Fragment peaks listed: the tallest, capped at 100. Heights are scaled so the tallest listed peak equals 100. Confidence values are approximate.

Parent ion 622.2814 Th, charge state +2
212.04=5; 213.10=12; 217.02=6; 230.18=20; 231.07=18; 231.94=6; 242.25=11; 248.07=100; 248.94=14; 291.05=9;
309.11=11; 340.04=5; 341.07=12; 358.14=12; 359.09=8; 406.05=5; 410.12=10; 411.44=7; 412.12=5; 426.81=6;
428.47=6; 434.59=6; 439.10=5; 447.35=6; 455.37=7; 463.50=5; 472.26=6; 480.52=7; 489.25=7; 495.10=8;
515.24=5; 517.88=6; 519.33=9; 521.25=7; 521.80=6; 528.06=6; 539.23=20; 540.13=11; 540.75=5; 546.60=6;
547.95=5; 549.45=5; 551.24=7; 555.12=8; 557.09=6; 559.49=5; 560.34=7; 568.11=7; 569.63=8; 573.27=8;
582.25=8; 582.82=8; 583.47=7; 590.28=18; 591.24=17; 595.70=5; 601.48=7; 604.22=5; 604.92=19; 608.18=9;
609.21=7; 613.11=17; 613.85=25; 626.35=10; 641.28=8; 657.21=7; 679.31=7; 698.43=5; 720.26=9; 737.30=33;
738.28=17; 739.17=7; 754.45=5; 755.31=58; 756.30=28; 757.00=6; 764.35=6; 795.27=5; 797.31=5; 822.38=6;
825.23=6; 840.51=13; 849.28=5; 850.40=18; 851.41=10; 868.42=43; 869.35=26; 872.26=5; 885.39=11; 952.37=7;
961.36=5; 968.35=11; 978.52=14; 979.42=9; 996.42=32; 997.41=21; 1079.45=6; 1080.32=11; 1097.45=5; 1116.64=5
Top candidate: NGHTESELQTQ
Certainty: 0.99
Modifications: none
Theoretical neutral mass: 1242.5477 Da
Backbone bonds with an ion: 8 of 10
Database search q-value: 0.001
Stretches of unproven order: N1-H3
Peak assignments:
* 248.07 = y2
* 755.31 = b7
* 868.42 = b8
* 737.30 = b7-H2O
* 996.42 = b9
* 756.30 = b7 13C
* 869.35 = b8 13C
* 997.41 = b9 13C
* 539.23 = b5
* 230.18 = y2-H2O
* 850.40 = b8-H2O
* 978.52 = b9-H2O
* 358.14 = y3-H2O
* 309.11 = b3
* 626.35 = b6
* 410.12 = b4
* 608.18 = b6-H2O
* 291.05 = b3-H2O
* 489.25 = y4
* 521.25 = b5-H2O
* 1079.45 = b10-H2O
* 472.26 = y4-NH3
* 1097.45 = b10

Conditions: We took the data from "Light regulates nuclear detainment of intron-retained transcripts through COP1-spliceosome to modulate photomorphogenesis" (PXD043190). Taxon: Arabidopsis thaliana. Conditions of this sample: genotype: DCS5 overexpression (YFP tag); treatment: immunoprecipitation bait DCS5 (YFP tag). The protease here was trypsin. The instrument was Orbitrap Fusion, and the fragmentation method was HCD. The fragment scans are low resolution (about ±0.5 m/z).